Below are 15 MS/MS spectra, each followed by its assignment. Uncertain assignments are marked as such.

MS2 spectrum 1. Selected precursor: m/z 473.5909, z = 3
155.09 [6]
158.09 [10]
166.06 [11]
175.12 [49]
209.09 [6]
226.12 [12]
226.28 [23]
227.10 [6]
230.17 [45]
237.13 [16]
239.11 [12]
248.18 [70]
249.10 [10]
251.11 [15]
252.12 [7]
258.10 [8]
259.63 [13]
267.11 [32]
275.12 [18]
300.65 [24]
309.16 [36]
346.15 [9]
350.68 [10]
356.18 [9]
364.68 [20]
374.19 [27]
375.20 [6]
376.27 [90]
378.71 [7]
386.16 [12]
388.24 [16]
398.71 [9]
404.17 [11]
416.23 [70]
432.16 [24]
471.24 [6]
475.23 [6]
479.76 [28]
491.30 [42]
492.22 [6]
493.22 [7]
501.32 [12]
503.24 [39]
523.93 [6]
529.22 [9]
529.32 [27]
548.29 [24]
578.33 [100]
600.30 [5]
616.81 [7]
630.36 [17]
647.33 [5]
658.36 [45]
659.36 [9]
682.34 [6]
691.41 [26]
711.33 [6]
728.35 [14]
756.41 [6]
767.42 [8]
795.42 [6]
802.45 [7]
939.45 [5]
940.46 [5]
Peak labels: no assignments
Peptide: unidentified

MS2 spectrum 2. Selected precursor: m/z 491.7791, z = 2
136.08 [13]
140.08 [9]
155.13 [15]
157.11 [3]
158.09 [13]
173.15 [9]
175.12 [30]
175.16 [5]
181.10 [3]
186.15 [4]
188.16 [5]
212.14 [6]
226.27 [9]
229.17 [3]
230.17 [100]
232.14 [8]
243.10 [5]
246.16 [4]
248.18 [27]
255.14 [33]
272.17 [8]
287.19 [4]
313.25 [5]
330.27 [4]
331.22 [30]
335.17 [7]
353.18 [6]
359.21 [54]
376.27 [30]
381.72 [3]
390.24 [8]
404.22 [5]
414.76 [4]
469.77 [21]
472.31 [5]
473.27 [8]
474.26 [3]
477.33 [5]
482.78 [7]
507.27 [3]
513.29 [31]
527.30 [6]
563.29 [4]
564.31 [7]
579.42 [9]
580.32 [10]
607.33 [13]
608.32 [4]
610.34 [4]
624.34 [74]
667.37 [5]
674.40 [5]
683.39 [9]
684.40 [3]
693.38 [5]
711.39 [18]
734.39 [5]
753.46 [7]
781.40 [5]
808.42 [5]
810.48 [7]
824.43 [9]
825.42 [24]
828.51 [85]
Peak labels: y1-H2O at 157.11, y1-NH3 at 158.09, y1 at 175.12, intact tag at 230.17, y2-NH3 at 255.14, y2 at 272.17, a1 at 331.22, int. PGPT at 353.18, b1 at 359.21, b3 at 513.29, y5 at 527.30, y6-NH3 at 607.33, b4 at 610.34, y6 at 624.34, a5 at 683.39, b5-H2O at 693.38, b5 at 711.39
Peptide: (+229.16)-EPGPTPR
Match probability: 85%
Lower-ranked matches: other [15%]
Chemical formula: C40[13C]4H72N11[15N]O13

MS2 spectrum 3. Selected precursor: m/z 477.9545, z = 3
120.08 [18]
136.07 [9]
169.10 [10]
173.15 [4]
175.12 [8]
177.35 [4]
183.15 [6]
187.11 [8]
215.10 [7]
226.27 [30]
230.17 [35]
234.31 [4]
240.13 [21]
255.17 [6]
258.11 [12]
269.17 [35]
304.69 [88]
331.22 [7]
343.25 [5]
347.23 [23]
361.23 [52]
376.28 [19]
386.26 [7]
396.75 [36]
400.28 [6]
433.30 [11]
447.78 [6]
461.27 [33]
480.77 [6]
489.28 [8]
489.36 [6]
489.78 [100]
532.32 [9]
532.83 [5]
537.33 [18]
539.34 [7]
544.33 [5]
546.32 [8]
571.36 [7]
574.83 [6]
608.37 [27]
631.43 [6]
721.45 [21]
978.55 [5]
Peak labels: no assignments
Peptide: no reliable match

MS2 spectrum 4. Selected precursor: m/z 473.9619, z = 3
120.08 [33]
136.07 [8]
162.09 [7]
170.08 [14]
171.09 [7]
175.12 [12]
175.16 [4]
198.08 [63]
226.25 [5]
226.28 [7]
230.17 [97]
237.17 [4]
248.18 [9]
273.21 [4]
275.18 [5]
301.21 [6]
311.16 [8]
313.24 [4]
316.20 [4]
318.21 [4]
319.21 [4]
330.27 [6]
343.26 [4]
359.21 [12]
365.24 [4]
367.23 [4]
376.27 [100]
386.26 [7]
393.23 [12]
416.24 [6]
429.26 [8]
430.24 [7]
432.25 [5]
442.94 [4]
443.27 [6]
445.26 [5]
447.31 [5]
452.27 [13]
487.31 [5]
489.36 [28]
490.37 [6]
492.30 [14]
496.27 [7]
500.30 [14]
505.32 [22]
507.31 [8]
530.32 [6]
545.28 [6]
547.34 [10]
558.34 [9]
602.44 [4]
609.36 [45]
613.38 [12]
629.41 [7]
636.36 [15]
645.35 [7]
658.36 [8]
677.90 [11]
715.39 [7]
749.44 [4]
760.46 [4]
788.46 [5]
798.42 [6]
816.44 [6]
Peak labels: immonium F at 120.08, intact tag at 230.17, a1 at 273.21, b1 at 301.21, y1 at 376.27, b2 at 429.26, b3 at 500.30, y3 at 547.34, b4 at 613.38, b5 at 760.46
Peptide: (+229.16)-AQAIFLGNK(+229.16)
Match probability: 80%
Lower-ranked matches: other [20%]

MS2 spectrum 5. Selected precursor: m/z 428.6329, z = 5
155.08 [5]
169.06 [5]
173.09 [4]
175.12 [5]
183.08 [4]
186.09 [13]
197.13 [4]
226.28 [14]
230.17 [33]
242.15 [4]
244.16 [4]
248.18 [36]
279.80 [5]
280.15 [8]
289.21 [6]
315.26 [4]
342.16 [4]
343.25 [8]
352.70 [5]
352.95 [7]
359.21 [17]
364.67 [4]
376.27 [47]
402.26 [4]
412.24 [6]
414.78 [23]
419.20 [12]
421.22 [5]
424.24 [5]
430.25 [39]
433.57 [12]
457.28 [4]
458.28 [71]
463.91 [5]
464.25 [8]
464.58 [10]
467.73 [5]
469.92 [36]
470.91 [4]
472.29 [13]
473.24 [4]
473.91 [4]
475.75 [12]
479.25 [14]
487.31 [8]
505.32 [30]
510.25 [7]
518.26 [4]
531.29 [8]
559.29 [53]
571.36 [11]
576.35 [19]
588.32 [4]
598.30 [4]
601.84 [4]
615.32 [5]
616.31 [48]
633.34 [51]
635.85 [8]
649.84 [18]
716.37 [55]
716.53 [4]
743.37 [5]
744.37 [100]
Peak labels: no assignments
Peptide: none found

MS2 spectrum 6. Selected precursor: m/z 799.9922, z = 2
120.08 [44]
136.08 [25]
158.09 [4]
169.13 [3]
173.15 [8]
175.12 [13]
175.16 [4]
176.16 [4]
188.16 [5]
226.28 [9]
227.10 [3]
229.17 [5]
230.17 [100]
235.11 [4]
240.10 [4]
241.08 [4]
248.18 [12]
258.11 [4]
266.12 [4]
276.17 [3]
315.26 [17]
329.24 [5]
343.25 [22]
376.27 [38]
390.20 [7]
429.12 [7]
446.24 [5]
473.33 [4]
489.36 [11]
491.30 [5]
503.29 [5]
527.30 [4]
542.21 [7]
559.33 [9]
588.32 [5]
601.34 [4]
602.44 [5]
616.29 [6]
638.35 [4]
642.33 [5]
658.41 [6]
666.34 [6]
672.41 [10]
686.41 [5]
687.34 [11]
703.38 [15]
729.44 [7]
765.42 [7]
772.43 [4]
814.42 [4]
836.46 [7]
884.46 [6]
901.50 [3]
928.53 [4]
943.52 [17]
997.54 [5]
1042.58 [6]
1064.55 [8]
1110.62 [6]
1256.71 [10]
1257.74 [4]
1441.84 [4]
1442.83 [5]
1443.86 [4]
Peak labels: y1-NH3 at 158.09, y1 at 175.12, intact tag at 230.17, a1 at 315.26, b1 at 343.25, y5 at 672.41, b7 at 1042.58
Peptide: (+229.16)-LTLEQIDLIRR
Match probability: 35%
Lower-ranked matches: other [65%]

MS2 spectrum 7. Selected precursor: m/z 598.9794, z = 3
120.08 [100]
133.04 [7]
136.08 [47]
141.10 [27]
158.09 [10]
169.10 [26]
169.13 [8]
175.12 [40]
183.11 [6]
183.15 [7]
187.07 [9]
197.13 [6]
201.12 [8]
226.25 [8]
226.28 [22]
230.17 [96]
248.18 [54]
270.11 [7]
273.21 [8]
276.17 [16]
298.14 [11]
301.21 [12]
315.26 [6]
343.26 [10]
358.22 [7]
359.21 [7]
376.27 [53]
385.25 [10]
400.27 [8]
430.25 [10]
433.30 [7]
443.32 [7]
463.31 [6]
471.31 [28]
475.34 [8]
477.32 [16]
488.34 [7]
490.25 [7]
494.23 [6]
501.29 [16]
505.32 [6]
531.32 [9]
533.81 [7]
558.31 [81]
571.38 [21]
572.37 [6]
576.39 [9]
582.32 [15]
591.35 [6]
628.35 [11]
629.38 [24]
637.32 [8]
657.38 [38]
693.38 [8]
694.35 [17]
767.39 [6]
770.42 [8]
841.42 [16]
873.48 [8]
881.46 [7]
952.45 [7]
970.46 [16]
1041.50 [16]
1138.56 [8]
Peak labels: no assignments
Peptide: no confident match

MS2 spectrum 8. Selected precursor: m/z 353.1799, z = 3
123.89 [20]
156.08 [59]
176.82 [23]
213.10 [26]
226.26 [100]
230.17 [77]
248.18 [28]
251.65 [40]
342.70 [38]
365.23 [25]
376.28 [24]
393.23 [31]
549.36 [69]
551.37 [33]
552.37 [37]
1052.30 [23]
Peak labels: no assignments
Peptide: no confident match

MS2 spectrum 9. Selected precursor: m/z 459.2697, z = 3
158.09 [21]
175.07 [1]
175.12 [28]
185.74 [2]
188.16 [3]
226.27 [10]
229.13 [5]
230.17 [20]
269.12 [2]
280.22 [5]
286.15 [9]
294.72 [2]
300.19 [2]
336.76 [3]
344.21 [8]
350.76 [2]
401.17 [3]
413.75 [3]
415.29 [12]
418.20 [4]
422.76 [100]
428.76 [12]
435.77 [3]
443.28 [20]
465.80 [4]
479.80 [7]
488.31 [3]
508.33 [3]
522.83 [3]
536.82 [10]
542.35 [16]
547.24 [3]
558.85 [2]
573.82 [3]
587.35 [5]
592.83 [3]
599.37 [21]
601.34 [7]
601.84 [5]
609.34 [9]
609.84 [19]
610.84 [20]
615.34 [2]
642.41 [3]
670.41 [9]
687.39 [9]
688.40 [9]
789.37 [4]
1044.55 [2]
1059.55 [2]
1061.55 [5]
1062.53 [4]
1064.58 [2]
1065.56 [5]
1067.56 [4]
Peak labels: y1-NH3 at 158.09, y1 at 175.12, intact tag at 230.17, y2-H2O at 286.15, b2++ at 350.76, y3-NH3 at 401.17, y3 at 418.20, b4++ at 479.80, b5++ at 536.82, y4 at 547.24, b6-NH3++ at 592.83, b6++ at 601.34, prec++ at 688.40, y6 at 789.37
Peptide: (+229.16)-K(+229.16)IEENER
Match probability: 95%
Chemical formula: C53[13C]8H104N14[15N]2O19

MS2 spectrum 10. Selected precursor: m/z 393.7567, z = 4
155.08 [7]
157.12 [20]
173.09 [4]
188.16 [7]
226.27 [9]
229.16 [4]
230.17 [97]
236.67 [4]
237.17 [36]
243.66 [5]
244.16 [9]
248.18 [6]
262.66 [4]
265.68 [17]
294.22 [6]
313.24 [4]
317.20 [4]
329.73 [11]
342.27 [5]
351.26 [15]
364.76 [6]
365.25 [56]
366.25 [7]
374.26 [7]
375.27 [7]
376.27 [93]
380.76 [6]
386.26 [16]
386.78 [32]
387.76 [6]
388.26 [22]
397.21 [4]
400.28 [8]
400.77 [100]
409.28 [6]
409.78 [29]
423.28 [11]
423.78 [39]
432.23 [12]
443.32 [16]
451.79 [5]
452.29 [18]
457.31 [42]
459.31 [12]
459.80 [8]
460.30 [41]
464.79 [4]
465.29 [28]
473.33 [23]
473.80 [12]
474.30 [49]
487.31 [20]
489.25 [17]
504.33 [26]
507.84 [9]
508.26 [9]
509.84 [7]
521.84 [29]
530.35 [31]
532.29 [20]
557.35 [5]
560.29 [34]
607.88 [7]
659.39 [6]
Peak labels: no assignments
Peptide: no peptide assigned

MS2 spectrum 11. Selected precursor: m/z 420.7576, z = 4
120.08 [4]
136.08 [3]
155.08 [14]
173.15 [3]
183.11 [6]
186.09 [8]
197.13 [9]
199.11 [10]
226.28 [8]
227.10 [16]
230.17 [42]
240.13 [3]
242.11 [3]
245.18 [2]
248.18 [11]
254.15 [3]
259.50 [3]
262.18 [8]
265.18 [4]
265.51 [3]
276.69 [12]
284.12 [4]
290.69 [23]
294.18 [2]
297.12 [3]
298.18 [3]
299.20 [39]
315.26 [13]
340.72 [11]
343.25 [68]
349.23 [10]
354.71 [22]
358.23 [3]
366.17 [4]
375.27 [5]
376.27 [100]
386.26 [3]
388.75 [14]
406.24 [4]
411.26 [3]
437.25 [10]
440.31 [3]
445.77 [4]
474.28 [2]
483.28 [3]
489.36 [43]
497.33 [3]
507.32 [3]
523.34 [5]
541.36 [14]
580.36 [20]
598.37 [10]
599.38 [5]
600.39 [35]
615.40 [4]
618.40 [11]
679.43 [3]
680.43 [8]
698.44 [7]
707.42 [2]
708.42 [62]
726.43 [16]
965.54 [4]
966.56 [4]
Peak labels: immonium F at 120.08, intact tag at 230.17, y2++ at 262.18, y3++ at 290.69, y4++ at 354.71, y1 at 376.27, y5++ at 411.26, y6-H2O++ at 445.77, y2 at 523.34, y3 at 580.36, y4 at 708.42
Peptide: (+229.16)-RILC(+57.02)SIQGFK(+229.16)
Match probability: 30%
Lower-ranked matches: (+229.16)-RLDYITAEIK(+229.16) [5%]; other [65%]
The fragments do not clearly separate these candidates.

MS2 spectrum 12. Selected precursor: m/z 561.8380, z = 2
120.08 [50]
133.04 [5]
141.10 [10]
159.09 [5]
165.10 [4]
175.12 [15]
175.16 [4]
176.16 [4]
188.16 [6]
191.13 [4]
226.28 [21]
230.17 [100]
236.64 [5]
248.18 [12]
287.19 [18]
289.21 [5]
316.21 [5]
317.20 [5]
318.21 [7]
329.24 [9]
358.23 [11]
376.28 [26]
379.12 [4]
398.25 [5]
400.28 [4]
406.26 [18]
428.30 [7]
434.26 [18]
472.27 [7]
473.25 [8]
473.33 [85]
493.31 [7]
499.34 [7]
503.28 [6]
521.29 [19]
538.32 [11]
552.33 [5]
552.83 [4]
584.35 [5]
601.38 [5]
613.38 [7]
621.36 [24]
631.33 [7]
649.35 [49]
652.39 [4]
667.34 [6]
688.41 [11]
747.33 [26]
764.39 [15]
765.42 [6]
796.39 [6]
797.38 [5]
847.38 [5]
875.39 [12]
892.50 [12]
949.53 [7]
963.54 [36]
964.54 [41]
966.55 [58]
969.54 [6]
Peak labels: no assignments
Peptide: unassigned

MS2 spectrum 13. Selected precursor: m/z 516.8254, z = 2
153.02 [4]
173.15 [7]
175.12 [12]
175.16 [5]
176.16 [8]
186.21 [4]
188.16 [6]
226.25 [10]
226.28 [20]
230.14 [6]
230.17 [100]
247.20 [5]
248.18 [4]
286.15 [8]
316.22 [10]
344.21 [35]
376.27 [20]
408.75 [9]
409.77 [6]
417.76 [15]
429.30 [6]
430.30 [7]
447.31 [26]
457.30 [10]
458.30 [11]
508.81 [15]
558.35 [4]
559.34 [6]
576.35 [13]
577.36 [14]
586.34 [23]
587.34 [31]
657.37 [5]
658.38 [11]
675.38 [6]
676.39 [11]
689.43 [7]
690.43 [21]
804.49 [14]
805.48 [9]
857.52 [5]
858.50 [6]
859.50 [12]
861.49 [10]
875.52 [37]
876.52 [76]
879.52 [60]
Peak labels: no assignments
Peptide: no peptide assigned

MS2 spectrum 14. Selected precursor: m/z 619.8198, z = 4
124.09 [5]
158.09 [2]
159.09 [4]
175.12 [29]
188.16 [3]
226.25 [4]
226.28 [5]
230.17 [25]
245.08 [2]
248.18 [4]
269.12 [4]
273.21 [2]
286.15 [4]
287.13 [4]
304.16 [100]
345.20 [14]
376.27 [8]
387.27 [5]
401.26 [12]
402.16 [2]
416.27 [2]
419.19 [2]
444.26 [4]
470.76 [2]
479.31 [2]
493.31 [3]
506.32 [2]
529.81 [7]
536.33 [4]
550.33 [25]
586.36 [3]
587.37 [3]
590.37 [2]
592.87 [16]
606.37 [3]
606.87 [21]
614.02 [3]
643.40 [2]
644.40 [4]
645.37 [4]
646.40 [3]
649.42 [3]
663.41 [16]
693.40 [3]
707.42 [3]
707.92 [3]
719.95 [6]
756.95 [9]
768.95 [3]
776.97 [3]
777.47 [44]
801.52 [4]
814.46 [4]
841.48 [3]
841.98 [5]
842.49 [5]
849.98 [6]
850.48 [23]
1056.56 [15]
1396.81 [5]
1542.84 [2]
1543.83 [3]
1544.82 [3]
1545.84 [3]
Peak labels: no assignments
Peptide: unidentified

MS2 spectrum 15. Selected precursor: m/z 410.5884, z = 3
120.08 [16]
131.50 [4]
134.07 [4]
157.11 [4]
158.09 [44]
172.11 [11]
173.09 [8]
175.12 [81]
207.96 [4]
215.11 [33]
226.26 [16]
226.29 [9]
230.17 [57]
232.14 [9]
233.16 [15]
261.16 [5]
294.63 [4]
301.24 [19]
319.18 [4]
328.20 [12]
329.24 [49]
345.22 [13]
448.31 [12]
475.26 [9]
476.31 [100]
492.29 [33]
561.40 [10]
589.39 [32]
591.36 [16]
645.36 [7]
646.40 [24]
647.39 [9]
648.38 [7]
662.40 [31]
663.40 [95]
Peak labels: no assignments
Peptide: no reliable match

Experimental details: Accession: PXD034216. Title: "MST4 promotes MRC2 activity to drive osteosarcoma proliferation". The biological source of the sample is Homo sapiens. Experimental condition: strain: SaOS-2; material: osteosarcoma cells; tmt mix: MST4 overexpression and empty vector control, three replicates each. Protease: trypsin. Recorded with HCD fragmentation (instrument: Orbitrap Fusion).